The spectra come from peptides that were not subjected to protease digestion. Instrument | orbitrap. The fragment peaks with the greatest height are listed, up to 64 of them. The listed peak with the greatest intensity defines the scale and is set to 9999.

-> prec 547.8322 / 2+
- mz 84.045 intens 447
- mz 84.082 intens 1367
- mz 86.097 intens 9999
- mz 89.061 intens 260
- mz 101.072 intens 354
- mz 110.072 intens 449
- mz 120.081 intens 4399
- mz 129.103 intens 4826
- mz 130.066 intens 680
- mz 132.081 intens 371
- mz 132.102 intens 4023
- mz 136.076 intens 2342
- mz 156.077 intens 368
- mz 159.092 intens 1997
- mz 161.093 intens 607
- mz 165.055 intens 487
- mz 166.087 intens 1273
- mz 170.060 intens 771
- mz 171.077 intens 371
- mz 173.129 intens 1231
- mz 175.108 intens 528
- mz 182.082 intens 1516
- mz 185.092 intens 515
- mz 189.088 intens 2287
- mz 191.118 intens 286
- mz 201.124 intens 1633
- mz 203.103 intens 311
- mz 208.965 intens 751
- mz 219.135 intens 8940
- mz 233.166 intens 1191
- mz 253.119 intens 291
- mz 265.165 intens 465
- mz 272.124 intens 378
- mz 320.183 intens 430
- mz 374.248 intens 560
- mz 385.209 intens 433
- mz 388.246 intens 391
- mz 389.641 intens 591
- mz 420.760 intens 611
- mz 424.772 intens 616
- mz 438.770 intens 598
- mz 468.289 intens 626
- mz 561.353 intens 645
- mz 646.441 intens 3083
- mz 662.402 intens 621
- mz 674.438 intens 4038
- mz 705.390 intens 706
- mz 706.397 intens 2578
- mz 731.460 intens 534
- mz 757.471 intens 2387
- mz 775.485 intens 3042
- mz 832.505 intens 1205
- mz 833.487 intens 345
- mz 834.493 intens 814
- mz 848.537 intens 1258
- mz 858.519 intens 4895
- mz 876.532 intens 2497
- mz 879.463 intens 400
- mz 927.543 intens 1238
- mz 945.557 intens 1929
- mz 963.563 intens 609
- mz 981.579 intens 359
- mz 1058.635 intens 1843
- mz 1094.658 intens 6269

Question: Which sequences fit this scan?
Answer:
1. KRLYITTSL (confidence 99%)

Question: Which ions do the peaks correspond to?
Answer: 132.102 [y1], 219.135 [y2], 320.183 [y3], 561.353 [b4], 674.438 [b5], 775.485 [b6], 388.246 [b6^2+], 876.532 [b7], 438.770 [b7^2+], 963.563 [b8], 201.124 [y2-18], 757.471 [b6-18], 858.519 [b7-18], 945.557 [b8-18], 646.441 [a5], 848.537 [a7], 1094.658 [precursor], 161.093 [internal TS-28], 171.077 [internal TS-18], 175.108 [internal TT-28], 185.092 [internal TT-18], 189.088 [internal TS], 203.103 [internal TT], 84.082 [imm K-17], 86.097 [imm L/I], 136.076 [imm Y]

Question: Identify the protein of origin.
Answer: Methanethiol oxidase (SELENBP1, Q13228), residues 397 to 405.

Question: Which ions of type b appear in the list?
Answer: b4, b5, b6, b7 and b8.

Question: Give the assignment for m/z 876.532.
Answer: The peak at m/z 876.532 is the ion b7, which here means the first 7 residues (KRLYITT), charge 1+.